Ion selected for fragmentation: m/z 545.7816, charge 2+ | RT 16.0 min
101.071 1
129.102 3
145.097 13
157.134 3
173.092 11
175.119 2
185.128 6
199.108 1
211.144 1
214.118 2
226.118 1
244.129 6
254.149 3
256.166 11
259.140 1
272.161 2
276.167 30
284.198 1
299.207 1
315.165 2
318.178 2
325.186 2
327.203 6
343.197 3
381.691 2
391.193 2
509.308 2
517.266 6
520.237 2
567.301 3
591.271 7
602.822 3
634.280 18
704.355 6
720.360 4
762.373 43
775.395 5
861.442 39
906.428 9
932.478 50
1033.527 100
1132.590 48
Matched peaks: y9 at 906.428 | y6 at 591.271 | y2-NH3 at 244.129 | y7 at 704.355 | b2 at 185.128 | y8 at 775.395 | y1-H2O at 129.102 | a2 at 157.134 | y3 at 318.178
Proposed sequence: LAMAISADGNK
Reliability: 90%
Competing matches: -
PTMs: none | Formula: C45H79N13O16S | Calculated mass: 1089.5488 Da | Precursor mass error: -0.2 ppm | Backbone bonds with an ion: 5 of 10 | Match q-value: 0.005 | Protein: methionine--tRNA ligase (PPAR00522_LOCUS8870, A0A7S0UYL9) | Location: 491-501 | Neutral mass: 1089.549 Da | Residues whose order the peaks leave open: L1-A2, S6-D8, G9-K11

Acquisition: Species: Polytomella sp. SAG 198.80. Experimental condition: strain: SAG 198.80; material: cells; medium: HBP medium with butyrate (1 gC/L); time: exponential growth phase. Proteins were subjected to digestion with trypsin. Tandem mass spectra were obtained on Q Exactive HF.